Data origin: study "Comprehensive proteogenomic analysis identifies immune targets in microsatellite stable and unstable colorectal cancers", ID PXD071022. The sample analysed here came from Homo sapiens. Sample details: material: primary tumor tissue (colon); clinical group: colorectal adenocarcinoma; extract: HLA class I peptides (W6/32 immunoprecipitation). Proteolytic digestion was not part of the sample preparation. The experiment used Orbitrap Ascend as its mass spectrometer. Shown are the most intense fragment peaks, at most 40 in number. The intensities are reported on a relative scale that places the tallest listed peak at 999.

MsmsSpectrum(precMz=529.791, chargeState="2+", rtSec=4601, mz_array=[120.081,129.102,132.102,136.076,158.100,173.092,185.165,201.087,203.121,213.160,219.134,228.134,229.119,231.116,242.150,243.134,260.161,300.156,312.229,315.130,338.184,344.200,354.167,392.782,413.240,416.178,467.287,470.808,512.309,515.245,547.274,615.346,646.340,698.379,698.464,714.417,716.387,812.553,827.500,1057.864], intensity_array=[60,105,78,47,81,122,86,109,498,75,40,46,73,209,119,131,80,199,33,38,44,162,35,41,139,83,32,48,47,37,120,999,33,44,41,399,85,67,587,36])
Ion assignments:
  132.102 y1
  260.161 y2
  547.274 y5
  646.340 y6
  201.087 b2
  300.156 b3
  413.240 b4
  512.309 b5
  242.150 y2-H2O
  243.134 y2-NH3
  173.092 a2
Candidate sequences:
1. AEVLVTGEQL	firm, 99%
Molecular formula: C46H79N11O17
Organism: Homo sapiens
Precursor neutral mass: 1057.567 Da
Order not fixed by the main ion series: A1-E2, T6-E8